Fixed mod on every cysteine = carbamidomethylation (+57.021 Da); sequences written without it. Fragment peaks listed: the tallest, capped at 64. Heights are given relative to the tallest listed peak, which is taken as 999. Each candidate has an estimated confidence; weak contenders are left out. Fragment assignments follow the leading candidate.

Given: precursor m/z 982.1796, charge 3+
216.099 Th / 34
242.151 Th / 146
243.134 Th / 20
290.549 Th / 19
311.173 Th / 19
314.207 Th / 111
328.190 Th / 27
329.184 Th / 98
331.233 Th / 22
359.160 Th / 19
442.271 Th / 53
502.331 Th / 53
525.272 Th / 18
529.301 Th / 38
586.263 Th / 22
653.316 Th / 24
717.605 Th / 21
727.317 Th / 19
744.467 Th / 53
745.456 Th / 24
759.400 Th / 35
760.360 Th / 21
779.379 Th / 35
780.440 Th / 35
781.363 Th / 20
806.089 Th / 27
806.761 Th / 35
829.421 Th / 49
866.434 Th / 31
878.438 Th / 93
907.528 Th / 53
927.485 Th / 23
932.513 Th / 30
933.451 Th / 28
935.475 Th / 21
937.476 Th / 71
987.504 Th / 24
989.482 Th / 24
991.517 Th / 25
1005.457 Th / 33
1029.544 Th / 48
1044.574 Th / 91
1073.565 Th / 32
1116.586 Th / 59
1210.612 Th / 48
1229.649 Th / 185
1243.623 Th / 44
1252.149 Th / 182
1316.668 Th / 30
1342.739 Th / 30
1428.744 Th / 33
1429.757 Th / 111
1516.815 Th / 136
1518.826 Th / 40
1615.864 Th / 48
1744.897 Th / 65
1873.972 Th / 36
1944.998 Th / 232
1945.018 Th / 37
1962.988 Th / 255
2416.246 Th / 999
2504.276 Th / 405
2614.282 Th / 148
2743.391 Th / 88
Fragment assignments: 502.331 = y(4), 744.467 = y(6) +LE, 907.528 = y(7) +Y, 1044.574 = y(8) +H, 1229.649 = y(10) +NA, 1342.739 = y(11) +L, 1429.757 = y(12) +S, 1516.815 = y(13) +S, 1615.864 = y(14) +V, 1744.897 = y(15) +E, 1873.972 = y(16) +E, 937.476 = y(16)++, 1944.998 = y(17) +A, 1029.544 = y(18)++ +I, 1116.586 = y(20)++ +SS, 2416.246 = y(22) +PS, 1252.149 = y(23)++ +S, 314.207 = b(3) +TVL, 442.271 = b(4) +Q, 529.301 = b(5) +S, 1428.744 = b(14), 1243.623 = y(23)-NH3++, 2614.282 = y(24)-NH3, 216.099 = internal QS, 242.151 = internal LQ, 243.134 = internal LE, 311.173 = internal LQS-H2O, 329.184 = internal LQS
Best candidate: TVLQSPSSSIAEEVSSLNAHYLELLTR
Est. probability: 99%
Other possibilities: -
Modifications: none
Chemical formula: C128H210N34O45
Calculated monoisotopic mass: 2943.5189 Da
Error: -0.7 ppm
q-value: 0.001
Source protein: Desmoplakin-B (dspb, A0A8M9PQ61)
Location: 465-491
Measured neutral mass: 2943.517 Da

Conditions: Organism of origin: Danio rerio. Enzyme used for proteolysis: trypsin. Data acquired on Q Exactive HF. Fragment m/z values are singly charged equivalents where a charge could be assigned, and as recorded otherwise.